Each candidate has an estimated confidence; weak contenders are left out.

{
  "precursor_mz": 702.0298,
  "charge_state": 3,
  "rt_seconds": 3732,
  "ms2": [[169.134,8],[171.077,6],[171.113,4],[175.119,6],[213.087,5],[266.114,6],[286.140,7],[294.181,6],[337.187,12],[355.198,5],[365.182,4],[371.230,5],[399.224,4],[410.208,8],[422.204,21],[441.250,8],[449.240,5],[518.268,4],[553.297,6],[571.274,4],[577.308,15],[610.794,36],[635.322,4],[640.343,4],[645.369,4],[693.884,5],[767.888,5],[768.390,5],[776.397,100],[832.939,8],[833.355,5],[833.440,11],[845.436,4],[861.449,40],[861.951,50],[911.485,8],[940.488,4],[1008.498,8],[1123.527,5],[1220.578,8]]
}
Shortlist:
1. EGPVGLP[Oxidation]GIDGRP[Oxidation]GP[Oxidation]IGP[Oxidation]AGAR: 35%
Precursor neutral mass: 2103.068 Da
Assignments: 171.077 (P[Oxidation]G internal) | 171.113 (GL internal) | 175.119 (y(1)) | 266.114 (b(3)-H2O) | 286.140 (GID internal) | 355.198 (IGP[Oxidation]A internal) | 365.182 (b(4)-H2O) | 422.204 (b(5)-H2O) | 553.297 (b(6)) | 577.308 (y(12)++) | 640.343 (y(7)-NH3) | 767.888 (y(16)-NH3++) | 768.390 (y(16)-NH3++ isotope) | 776.397 (y(16)++) | 832.939 (y(17)++) | 833.440 (y(17)++ isotope) | 861.449 (y(18)++) | 861.951 (y(18)++ isotope) | 940.488 (y(10)) | 1008.498 (b(11))

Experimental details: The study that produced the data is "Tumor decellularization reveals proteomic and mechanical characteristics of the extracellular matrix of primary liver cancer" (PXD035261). The biological source of the sample is Homo sapiens. The digestion used trypsin. The peptide ions were fragmented by HCD; the mass spectrometer was Orbitrap Fusion Lumos.